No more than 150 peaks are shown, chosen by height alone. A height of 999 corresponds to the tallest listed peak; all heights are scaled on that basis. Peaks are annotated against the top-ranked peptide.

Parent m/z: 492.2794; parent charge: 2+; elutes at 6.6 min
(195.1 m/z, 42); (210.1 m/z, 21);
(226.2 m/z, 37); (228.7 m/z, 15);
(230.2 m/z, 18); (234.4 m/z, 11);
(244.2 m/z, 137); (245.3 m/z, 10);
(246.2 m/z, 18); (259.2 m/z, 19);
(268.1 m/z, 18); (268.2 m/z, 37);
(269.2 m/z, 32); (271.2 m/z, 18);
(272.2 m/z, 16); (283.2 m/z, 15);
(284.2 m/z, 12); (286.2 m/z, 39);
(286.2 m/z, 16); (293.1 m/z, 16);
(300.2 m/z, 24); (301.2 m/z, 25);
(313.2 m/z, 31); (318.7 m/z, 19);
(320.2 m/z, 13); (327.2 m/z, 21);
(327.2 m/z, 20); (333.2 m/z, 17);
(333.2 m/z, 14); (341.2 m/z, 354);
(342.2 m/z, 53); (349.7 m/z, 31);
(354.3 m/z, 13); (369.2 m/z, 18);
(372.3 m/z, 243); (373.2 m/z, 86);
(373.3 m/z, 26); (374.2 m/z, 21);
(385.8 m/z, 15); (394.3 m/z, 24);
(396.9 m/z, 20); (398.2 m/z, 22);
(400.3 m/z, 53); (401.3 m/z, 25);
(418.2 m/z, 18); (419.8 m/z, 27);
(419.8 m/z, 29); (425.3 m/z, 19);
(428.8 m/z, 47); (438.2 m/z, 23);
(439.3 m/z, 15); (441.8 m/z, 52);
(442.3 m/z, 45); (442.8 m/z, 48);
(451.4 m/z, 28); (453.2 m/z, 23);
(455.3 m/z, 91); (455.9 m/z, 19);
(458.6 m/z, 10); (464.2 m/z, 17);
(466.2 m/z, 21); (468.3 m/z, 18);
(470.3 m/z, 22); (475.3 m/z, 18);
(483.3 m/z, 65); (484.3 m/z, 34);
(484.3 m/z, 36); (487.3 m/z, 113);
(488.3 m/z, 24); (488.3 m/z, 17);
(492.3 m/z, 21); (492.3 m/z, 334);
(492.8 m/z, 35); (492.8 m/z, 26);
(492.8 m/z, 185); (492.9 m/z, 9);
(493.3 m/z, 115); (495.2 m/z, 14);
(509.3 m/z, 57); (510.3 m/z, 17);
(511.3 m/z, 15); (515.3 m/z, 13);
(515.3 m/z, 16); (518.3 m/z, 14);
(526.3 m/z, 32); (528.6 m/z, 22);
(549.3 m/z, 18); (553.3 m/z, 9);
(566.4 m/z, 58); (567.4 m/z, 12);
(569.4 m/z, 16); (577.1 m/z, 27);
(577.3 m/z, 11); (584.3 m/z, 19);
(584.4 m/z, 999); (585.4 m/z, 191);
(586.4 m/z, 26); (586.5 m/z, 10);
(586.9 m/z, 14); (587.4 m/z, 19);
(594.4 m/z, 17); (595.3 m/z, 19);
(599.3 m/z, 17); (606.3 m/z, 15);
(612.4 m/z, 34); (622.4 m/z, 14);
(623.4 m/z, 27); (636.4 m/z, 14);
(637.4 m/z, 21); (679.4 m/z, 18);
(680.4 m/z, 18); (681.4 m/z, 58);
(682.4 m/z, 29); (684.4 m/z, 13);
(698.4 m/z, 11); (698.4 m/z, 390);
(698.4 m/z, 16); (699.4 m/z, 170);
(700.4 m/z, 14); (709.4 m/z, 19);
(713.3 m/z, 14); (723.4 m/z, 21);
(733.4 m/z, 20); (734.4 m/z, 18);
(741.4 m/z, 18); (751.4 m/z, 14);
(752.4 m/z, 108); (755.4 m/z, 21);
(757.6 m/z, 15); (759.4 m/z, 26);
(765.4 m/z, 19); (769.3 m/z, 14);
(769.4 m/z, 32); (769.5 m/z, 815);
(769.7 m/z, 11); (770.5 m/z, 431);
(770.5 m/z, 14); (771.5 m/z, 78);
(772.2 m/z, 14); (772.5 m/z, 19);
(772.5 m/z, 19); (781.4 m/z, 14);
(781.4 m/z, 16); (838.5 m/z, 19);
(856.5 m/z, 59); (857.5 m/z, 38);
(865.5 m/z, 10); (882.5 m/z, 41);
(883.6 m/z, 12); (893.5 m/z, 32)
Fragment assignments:
226.2  y2-H2O
244.2  y2
268.2  b3-H2O
286.2  b3
372.3  y3
373.2  y3 iso1
400.3  b4
470.3  y4-NH3
487.3  y4
488.3  y4 iso1
566.4  y5-H2O
567.4  y5-H2O iso1
584.4  y5
585.4  y5 iso1
612.4  b6
681.4  y6-NH3
682.4  y6-NH3 iso1
698.4  y6
723.4  b7-NH3
752.4  y7-NH3
769.5  y7
882.5  y8
883.6  y8 iso1
Assignment: TLANPDKPK, secure, 99%
Modifications: none | Calculated mass: 982.5447 Da | Precursor mass error: -0.5 ppm | Intensity explained: 45% | Backbone bonds with an ion: 7 of 8 | Precursor neutral mass: 982.544 Da | Residues the ladder does not order: P8-K9

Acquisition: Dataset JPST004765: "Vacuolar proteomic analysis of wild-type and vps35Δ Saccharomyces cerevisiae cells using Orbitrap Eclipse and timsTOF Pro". The sample was taken from Saccharomyces cerevisiae. Proteins were cut into peptides with trypsin. The fragment scans are low resolution (about ±0.5 m/z).